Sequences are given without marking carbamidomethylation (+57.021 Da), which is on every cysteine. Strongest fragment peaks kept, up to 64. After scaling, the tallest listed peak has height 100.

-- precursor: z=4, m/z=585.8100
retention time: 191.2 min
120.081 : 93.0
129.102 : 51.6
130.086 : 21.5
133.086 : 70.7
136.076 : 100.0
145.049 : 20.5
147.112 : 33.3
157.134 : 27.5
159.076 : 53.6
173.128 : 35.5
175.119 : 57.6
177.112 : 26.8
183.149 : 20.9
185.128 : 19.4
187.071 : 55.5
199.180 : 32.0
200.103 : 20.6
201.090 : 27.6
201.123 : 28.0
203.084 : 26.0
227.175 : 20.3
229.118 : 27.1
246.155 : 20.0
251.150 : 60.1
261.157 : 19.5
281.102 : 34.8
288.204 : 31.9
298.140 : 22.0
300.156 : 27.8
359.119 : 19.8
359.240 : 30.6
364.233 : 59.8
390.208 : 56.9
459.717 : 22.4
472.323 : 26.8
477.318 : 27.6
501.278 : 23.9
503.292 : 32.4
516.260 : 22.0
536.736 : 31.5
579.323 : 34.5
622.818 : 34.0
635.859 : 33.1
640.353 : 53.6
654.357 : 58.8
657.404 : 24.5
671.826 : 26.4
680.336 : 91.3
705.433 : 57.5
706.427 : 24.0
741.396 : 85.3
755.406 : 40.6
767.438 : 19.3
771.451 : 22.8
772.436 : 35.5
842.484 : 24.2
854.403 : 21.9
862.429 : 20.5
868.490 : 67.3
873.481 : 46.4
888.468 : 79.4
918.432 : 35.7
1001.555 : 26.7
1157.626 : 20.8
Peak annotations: imm Y at 136.076, imm F at 120.081, y12(2+) at 680.336, y6 at 741.396, y7 at 888.468, b7 at 868.490, b2 at 251.150, b3 at 364.233, y1 at 175.119, b6 at 705.433, y3 at 390.208, internal GE at 187.071, y5 at 640.353, internal GE-CO at 159.076, internal LS-CO at 173.128, y11(2+) at 622.818, y4 at 503.292, internal LI-CO at 199.180, internal LS at 201.123, internal GEL at 300.156, b4 at 477.318, internal LD at 229.118, y8 at 1001.555, y12-NH3(2+) at 671.826, y8(2+) at 501.278, internal LI at 227.175, internal N(deam)GGE at 359.119, internal LF at 261.157
Best hit: LHLILDYIN(deam)GGELFTHLSQR
Estimated probability: 0.99
Other possibilities: n/a
PTMs: deamidation on N9
Elemental formula: C107H166N28O31
Monoisotopic mass: 2339.2274 Da
Mass error: -7.0 ppm
Bonds covered: 14 of 19
Species: Homo sapiens
Precursor neutral mass: 2339.211 Da
Residues the ladder does not order: L1-H2, L5-D6, G10-E12, S18-Q19

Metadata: The biological source of the sample is Homo sapiens. The sample: run type: fraction series; strain: HEK293; material: cells; dose: 250 µg peptide; fraction: 04. The digest was prepared with trypsin. Fragmented using HCD.